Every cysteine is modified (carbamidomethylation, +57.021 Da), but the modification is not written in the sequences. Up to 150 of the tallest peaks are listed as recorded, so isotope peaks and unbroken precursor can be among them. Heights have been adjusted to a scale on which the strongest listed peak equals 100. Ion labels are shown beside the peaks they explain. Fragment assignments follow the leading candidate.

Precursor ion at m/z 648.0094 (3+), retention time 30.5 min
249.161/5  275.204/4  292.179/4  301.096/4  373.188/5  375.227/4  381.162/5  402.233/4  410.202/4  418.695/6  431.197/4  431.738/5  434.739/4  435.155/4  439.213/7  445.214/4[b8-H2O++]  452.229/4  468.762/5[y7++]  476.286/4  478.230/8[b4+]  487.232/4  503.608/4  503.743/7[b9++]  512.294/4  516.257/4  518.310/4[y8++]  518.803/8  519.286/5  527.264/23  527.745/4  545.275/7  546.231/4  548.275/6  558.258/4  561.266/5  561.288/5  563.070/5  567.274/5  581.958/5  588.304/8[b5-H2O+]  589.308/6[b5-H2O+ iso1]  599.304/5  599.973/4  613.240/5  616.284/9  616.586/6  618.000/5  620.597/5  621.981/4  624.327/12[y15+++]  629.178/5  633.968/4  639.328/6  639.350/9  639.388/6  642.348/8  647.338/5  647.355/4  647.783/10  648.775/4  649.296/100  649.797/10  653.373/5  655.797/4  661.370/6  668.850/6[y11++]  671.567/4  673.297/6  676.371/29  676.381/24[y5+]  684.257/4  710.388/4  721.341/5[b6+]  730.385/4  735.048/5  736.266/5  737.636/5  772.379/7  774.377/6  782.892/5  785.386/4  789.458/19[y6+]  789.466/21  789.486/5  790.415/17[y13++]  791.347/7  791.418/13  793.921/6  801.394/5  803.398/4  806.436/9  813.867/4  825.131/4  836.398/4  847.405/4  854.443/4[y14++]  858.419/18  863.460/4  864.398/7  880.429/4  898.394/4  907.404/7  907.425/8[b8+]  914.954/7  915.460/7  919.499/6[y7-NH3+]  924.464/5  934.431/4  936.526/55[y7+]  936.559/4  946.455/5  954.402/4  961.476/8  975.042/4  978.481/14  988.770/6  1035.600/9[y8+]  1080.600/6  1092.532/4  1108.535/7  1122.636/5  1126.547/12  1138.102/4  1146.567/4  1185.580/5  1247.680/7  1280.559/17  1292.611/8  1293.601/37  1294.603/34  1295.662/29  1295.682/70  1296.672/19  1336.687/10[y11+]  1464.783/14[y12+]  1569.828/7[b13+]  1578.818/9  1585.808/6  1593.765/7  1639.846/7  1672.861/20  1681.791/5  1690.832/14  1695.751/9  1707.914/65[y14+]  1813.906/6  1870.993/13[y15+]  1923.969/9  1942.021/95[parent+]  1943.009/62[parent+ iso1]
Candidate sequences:
* AYKDKDGQ(deam)VFLFRPEK (prob. 95%)
PTMs: deamidation on Q8; Formula: C90H136N22O26; Precursor mass error: +3.5 ppm; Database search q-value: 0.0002

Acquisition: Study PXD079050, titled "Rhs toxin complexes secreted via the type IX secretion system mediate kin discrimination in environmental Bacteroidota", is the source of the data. This one is from Chryseobacterium nematophagum. The sample: material: culture supernatant (secreted proteins); time: overnight culture; extract: TCA precipitation. The digestion used trypsin. Data were collected on timsTOF HT.